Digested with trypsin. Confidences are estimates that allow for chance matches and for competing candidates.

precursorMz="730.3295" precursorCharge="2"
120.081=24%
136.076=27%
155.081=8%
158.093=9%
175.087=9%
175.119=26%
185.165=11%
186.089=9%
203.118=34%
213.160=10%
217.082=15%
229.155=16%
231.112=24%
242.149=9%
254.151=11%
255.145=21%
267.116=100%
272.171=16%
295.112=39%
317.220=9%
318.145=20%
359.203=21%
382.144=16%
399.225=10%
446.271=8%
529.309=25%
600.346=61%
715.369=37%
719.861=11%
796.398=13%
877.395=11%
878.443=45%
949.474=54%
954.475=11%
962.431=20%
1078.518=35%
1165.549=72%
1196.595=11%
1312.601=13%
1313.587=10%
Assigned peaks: 175.12 [y1], 272.17 [y2], 359.20 [y3], 529.31 [y5], 600.35 [y6], 715.37 [y7], 878.44 [y8], 949.47 [y9], 1078.52 [y10], 1165.55 [y11], 1312.60 [y12], 295.11 [b2], 382.14 [b3], 158.09 [y1-NH3], 255.15 [y2-NH3], 231.11 [b2-CH4SO], 318.15 [b3-CH4SO], 267.12 [a2], 217.08 [internal-SE], 242.15 [internal-AGL], 120.08 [imm(F)], 136.08 [imm(Y)]
Best candidate: M(+15.99)FSEAYDAGLSPR
Conf.: secure, 99%
Mods: oxidation on M1
Precursor mass error: -0.3 ppm
Share of listed intensity explained: 76%
Backbone bonds with an ion: 11 of 12
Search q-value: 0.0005
Neutral mass: 1458.644 Da